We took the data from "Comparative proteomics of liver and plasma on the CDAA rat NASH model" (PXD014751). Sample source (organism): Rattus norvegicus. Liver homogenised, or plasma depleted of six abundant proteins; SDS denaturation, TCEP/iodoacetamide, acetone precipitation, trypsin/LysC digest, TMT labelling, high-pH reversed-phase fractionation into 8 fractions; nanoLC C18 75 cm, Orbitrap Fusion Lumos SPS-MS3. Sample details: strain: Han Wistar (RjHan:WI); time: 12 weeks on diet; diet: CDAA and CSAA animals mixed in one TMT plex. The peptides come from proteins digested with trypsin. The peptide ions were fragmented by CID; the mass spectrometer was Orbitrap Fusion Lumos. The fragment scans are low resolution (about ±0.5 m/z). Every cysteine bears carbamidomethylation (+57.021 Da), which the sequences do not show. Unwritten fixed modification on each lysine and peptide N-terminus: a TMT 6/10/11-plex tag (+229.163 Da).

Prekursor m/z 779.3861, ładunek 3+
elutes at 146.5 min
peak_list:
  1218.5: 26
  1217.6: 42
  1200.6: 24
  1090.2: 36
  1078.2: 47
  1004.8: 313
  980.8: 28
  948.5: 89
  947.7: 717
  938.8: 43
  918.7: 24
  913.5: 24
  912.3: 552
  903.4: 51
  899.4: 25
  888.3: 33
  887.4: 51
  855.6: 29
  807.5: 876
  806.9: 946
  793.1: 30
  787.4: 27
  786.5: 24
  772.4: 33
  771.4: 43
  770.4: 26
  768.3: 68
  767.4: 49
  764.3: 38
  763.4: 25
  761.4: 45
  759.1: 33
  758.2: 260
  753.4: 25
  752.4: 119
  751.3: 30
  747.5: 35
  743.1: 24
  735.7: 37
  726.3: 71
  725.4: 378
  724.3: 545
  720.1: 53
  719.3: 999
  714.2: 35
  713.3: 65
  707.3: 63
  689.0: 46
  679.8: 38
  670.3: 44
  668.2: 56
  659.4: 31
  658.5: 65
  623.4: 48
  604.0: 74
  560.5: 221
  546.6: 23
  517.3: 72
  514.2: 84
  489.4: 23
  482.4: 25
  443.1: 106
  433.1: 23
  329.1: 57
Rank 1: AIQVHGGAGVSQDYPLANM(ox)Y (prob. 0.99)
Mods: oxidation on M19
Molecular formula: C100[13C]4H159N26[15N]O32S
Calculated mass: 2335.1470 Da
Precursor error: -4.5 ppm
Cleavages seen: 9 of 19
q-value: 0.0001
Source protein: Acyl-CoA dehydrogenase family member 11 (Acad11, B3DMA2)
Taxon: Rattus norvegicus
Neutral mass: 2335.136 Da
Order not shown by the fragments: A1-V10, Q12-D13
Peak assignments: y2+ = 329.1; y3+ = 443.1; y4+ = 514.2; b10++ = 560.5; b11++ = 604.0; b4-H2O+ = 623.4; y6+ = 724.3; b5-NH3+ = 761.4; b14++ = 806.9; b15++ = 855.6; y7+ = 887.4; y7+ M+1 = 888.3; b16++ = 912.3; b17++ = 947.7; b18++ = 1004.8; b19++ = 1078.2; y10+ = 1217.6; y10+ M+1 = 1218.5